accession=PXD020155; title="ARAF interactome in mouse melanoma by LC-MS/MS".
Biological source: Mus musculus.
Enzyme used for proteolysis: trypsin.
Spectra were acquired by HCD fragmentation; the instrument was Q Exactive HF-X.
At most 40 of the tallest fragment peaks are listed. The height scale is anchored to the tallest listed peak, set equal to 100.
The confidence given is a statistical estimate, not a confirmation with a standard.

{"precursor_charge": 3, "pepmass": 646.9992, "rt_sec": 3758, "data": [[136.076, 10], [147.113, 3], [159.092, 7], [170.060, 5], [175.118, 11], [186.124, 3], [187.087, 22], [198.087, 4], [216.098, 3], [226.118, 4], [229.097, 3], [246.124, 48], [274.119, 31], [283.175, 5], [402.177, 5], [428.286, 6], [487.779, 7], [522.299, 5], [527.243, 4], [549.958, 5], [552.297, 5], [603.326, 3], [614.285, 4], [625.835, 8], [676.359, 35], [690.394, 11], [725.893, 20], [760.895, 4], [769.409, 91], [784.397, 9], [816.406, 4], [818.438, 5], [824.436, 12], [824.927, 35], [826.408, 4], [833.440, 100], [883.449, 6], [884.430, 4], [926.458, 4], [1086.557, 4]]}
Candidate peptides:
1. SWQSVTFERQPASFIR - 0.99
Mods: none; Molecular formula: C88H131N25O25; Calculated monoisotopic mass: 1937.9748 Da; Error: +0.5 ppm; Explained intensity: 80%; Backbone bonds with an ion: 10 of 15; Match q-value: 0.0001; Organism: Mus musculus; Neutral mass: 1937.976 Da
Marked peaks: imm(W) = 159.092 | y1 = 175.118 | internal QS-H2O = 198.087 | internal QS = 216.098 | internal QP = 226.118 | a2 = 246.124 | b2 = 274.119 | b3 = 402.177 | y8++ = 487.779 | y4 = 522.299 | y9++ = 552.297 | y10++ = 625.835 | y11++ = 676.359 | y6 = 690.394 | y12++ = 725.893 | y13-NH3++ = 760.895 | y13++ = 769.409 | y14-H2O++ = 824.436 | y14-NH3++ = 824.927 | y14++ = 833.440 | y9-NH3 = 1086.557